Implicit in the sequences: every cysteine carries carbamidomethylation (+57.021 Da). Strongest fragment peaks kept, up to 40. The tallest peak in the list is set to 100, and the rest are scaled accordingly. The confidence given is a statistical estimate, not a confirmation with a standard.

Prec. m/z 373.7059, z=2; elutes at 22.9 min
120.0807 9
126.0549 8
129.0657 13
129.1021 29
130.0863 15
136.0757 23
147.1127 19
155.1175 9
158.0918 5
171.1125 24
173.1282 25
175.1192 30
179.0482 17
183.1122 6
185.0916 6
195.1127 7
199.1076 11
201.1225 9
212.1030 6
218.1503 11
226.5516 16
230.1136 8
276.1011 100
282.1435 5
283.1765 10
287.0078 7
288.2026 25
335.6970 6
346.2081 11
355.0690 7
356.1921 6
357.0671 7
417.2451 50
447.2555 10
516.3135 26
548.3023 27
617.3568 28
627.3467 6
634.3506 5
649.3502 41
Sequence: PTTTGAAK [almost certain]
Mods: none; Elemental formula: C31H55N9O12; Share of listed intensity explained: 33%; Cleavages seen: 6 of 7; Protein: Glyceraldehyde-3-phosphate dehydrogenase (gap, A0ABX5QUE6); Organism: Fervidobacterium changbaicum; Residues the ladder does not order: G5-A6
Explained peaks: 129.1021: y(1)-18, 130.0863: y(1)-17, 147.1127: y(1), 171.1125: a(2), 199.1076: b(2), 201.1225: y(2)-17, 212.1030: TGA-18 internal, 218.1503: y(2), 230.1136: TGA internal, 282.1435: b(3)-18, 346.2081: y(4), 447.2555: y(5), 548.3023: y(6), 649.3502: y(7)

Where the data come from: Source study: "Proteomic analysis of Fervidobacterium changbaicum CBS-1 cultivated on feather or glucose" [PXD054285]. The sample under study is from Fervidobacterium changbaicum. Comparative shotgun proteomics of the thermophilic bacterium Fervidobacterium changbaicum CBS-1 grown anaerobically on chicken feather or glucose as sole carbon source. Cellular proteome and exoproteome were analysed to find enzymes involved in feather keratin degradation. Sample conditions: strain: CBS-1; genome: CP026721. The digest was prepared with trypsin. The data come from Orbitrap Exploris 480.